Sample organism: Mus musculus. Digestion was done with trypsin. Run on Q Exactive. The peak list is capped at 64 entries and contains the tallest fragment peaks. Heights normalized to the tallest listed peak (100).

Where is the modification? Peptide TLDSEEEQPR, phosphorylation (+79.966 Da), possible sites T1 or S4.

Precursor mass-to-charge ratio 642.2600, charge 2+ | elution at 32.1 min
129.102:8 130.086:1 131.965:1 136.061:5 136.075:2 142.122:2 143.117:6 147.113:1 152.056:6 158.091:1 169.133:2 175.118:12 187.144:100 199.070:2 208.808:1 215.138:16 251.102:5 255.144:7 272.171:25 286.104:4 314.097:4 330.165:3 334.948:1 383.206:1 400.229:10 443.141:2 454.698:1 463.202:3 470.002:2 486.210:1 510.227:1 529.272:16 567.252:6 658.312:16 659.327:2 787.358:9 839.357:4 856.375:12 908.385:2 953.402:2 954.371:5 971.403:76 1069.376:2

The site is S4: TLDS[+79.9663]EEEQPR. A modification at S4 accounts for b2 at 215.138, b3 at 330.165 and y8 at 1069.376, whereas one at T1 does not.

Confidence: 0.99
Assignments: 175.118 y1 +R, 272.171 y2 +P, 400.229 y3 +Q, 529.272 y4 +E, 658.312 y5 +E, 787.358 y6 +E, 1069.376 y8 +DS[+79.9663], 215.138 b2 +TL, 330.165 b3 +D, 158.091 y1-NH3, 255.144 y2-NH3, 383.206 y3-NH3, 856.375 y7-H3PO4, 971.403 y8-H3PO4, 486.210 y8-H3PO4++, 187.144 a2